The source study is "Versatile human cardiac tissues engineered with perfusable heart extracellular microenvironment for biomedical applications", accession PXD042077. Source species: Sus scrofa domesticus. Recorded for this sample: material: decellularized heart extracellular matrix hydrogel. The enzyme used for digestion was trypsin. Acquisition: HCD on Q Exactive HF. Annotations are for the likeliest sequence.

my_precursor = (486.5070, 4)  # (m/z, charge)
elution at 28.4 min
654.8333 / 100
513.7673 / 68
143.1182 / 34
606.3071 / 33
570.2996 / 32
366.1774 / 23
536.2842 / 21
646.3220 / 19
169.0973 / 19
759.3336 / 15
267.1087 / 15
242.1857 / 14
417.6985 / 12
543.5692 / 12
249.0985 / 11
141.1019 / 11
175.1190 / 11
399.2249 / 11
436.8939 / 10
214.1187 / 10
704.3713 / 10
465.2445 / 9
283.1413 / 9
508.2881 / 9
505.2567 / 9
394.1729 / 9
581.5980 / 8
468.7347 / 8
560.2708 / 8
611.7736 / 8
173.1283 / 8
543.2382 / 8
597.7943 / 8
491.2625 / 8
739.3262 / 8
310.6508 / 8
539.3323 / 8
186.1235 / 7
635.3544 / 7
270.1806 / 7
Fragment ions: 175.1190 -> y1 +R | 560.2708 -> y4 +PQC[Carbamidomethyl] | 465.2445 -> y7^2 +VRN | 513.7673 -> y8^2 +P | 606.3071 -> y10^2 +GQ | 654.8333 -> y11^2 +P | 436.8939 -> y11^3 | 704.3713 -> y12^2 +V | 270.1806 -> b2 +[Carbamidomethyl]-LV | 399.2249 -> b3 +E | 536.2842 -> b4 +H | 635.3544 -> b5 +V | 543.2382 -> y4-NH3 | 505.2567 -> y8-NH3^2 | 597.7943 -> y10-NH3^2 | 646.3220 -> y11-NH3^2 | 143.1182 -> a1 | 242.1857 -> a2 | 508.2881 -> a4 | 249.0985 -> EH-H2O internal | 267.1087 -> EH internal | 283.1413 -> PGQ internal | 366.1774 -> VEH internal
ID: [Carbamidomethyl]-LVEHVPGQPVRNPQC[Carbamidomethyl]R, probability 70%